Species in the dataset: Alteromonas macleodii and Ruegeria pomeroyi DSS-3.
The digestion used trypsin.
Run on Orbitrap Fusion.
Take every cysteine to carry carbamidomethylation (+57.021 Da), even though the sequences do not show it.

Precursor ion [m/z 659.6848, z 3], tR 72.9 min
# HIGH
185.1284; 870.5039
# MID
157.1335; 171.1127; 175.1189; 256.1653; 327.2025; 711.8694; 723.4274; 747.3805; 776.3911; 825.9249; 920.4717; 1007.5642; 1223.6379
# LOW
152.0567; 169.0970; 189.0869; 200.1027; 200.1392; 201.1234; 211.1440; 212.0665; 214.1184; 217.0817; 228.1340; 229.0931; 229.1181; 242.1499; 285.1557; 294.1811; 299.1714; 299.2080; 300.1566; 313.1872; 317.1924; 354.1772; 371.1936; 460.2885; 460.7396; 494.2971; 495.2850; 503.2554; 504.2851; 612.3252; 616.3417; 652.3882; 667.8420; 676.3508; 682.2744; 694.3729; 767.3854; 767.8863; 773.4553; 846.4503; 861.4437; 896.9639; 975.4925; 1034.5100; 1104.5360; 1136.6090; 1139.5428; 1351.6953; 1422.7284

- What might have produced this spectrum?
  LAAAVEAQSEHPIAEAITR
Conf.: 99%

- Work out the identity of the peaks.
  [(157.1335, "a2"), (175.1189, "y1"), (185.1284, "b2"), (189.0869, "int. SE-CO"), (200.1027, "int. AQ"), (201.1234, "int. VE-CO"), (211.1440, "int. PI"), (214.1184, "int. AAA"), (217.0817, "int. SE"), (229.1181, "int. VE"), (242.1499, "int. AAV"), (256.1653, "b3"), (299.2080, "a4"), (300.1566, "int. AVE"), (313.1872, "int. AAAV"), (327.2025, "b4"), (371.1936, "int. AAVE"), (460.2885, "y4"), (495.2850, "y9-H2O++"), (504.2851, "y9++"), (612.3252, "y11++"), (667.8420, "y12-NH3++"), (676.3508, "y12++"), (711.8694, "y13++"), (767.3854, "y14-H2O++"), (767.8863, "y14-H2O++ isotope"), (773.4553, "y7"), (776.3911, "y14++"), (825.9249, "y15++"), (861.4437, "y16++"), (870.5039, "y8"), (896.9639, "y17++"), (1007.5642, "y9"), (1136.6090, "y10"), (1223.6379, "y11"), (1351.6953, "y12"), (1422.7284, "y13")]
Another precursor seems to contribute: VANNPEAESLFK (2+), giving b2 171.1127, b3 285.1557, y2 294.1811, y4 494.2971, y6 694.3729, y8 920.4717, y9 1034.5100